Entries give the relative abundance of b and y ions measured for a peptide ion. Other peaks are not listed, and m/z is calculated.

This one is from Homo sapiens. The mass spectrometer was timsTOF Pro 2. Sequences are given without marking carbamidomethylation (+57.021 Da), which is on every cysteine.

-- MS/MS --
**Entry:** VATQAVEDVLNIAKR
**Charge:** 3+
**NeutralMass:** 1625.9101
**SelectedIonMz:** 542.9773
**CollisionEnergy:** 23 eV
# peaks
272.160 = 158 (b3)
374.251 = 662 (y3)
487.335 = 999 (y4)
578.838 = 810 (y10^2+)
614.356 = 725 (y11^2+)
678.386 = 647 (y12^2+)
728.910 = 715 (y13^2+)
764.428 = 699 (y14^2+)
813.531 = 489 (y7)
1057.600 = 379 (y9)

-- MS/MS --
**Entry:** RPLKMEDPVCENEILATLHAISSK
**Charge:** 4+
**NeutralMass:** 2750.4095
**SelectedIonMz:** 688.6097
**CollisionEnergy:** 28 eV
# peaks
367.245 = 477 (b3)
428.748 = 936 (y8^2+)
434.261 = 280 (y4)
435.729 = 740 (b7^2+)
484.255 = 660 (b8^2+)
495.340 = 527 (b4)
533.789 = 606 (b9^2+)
642.357 = 389 (y6)
755.423 = 539 (b6)
755.441 = 389 (y7)
763.415 = 468 (y14^2+)
799.869 = 698 (b13^2+)
843.430 = 460 (y15^2+)
856.411 = 727 (b14^2+)
856.489 = 196 (y8)
870.450 = 999 (b7)
927.526 = 510 (y9)
941.491 = 706 (y17^2+)
948.471 = 615 (b16^2+)
1040.610 = 397 (y10)

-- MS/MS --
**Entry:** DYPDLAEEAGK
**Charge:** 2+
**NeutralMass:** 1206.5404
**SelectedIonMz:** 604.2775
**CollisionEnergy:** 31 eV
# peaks
404.214 = 990 (y4)
533.257 = 654 (y5)
604.261 = 327 (b5)
604.294 = 999 (y6)
717.378 = 518 (y7)
832.405 = 999 (y8)
929.457 = 618 (y9)
933.384 = 445 (b8)

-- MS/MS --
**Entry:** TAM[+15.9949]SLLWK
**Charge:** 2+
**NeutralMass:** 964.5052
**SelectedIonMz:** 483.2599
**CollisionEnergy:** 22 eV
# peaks
333.192 = 406 (y2)
407.159 = 343 (b4)
446.276 = 384 (y3)
520.244 = 660 (b5)
633.328 = 464 (b6)
646.392 = 455 (y5)
793.428 = 999 (y6)
819.407 = 357 (b7)
864.465 = 210 (y7)

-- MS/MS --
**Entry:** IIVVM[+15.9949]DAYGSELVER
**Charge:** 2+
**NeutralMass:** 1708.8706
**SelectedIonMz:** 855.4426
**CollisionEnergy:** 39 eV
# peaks
304.162 = 795 (y2)
326.244 = 999 (b3)
572.348 = 795 (b5)
732.389 = 662 (y6)
921.475 = 481 (b8)
952.473 = 951 (y8)
1138.537 = 963 (y10)
1384.641 = 433 (y12)
1483.710 = 397 (y13)

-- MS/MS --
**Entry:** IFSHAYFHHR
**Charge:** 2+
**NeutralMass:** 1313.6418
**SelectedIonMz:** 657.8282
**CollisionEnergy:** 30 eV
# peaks
596.305 = 720 (y4)
719.351 = 178 (b6)
759.369 = 945 (y5)
830.406 = 581 (y6)
967.465 = 534 (y7)
1054.497 = 999 (y8)